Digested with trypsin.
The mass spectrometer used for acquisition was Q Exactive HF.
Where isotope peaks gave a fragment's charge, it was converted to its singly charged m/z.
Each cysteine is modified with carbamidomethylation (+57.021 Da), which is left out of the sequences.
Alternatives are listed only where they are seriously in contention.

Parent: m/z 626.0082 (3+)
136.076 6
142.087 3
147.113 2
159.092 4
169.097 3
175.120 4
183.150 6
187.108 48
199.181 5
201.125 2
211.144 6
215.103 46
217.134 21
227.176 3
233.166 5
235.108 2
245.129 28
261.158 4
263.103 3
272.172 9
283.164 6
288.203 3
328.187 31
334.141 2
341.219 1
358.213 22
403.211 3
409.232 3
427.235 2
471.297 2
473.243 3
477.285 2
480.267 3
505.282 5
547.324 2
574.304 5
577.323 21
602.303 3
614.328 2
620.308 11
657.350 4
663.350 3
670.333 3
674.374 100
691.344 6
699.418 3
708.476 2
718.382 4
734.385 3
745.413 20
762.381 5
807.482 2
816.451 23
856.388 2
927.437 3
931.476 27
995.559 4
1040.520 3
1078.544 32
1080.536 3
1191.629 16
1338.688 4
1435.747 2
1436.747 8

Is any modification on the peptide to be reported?
No, none to report.

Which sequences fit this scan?
DVLLPFLFDAAPPAHPR
Chance of being right: 99%

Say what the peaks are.
int. AP	169.10
y1	175.12
int. LP-CO	183.15
a2	187.11
int. LL-CO	199.18
int. LP	211.14
b2	215.10
int. PF-CO	217.13
int. LL	227.18
int. FL-CO	233.17
int. FD-CO	235.11
int. PF	245.13
int. FL	261.16
int. FD	263.10
y2	272.17
b3	328.19
int. FDA	334.14
int. LPF	358.21
int. PPAH	403.21
y3	409.23
int. LLPF	471.30
y4	480.27
int. PFLF	505.28
y5	577.32
int. PFLFD	620.31
y6-NH3	657.35
y6	674.37
int. PFLFDA	691.34
y13(2+)	718.38
y7	745.41
y8	816.45
y9	931.48
y10	1078.54
y11	1191.63
y12	1338.69
y13	1435.75

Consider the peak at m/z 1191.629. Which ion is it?
The annotation at m/z 1191.629 is y11, which stands for the last 11 residues (LFDAAPPAHPR), charge 1+.